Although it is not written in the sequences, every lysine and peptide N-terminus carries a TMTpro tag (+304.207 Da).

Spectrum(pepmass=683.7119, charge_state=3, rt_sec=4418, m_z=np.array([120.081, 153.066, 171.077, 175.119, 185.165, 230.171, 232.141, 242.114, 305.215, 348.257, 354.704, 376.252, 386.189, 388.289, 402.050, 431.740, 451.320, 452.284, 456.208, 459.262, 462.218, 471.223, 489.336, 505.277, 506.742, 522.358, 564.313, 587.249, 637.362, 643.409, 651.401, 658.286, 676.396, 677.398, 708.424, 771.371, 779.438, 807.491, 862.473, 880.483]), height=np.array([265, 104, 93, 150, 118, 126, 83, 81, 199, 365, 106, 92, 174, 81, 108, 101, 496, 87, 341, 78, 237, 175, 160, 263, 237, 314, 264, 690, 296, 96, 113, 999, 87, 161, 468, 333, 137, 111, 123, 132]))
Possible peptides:
  C(triox)MALSTAVLVGEAK, probability 90%
Modified residues: trioxidation on C1 | Formula: C75[13C]14H155N17[15N]4O28S2 | Monoisotopic mass: 2048.1143 Da | Protein: Methylmalonate-semialdehyde/malonate-semialdehyde dehydrogenase [acylating], mitochondrial (ALDH6A1, Q02252) | Order not shown by the fragments: S5-L9
Explained peaks: 305.215 = whole tag, 451.320 = y1, 456.208 = b1, 522.358 = y2, 587.249 = b2, 651.401 = y3, 658.286 = b3, 708.424 = y4, 771.371 = b4, 807.491 = y5

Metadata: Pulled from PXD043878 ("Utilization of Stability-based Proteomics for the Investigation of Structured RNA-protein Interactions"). In terms of species, the sample is from Homo sapiens. Sample conditions: strain: LNCaP; material: nuclear lysate. The proteins underwent trypsin digestion. Instrument = Orbitrap Exploris 480; fragmentation = HCD.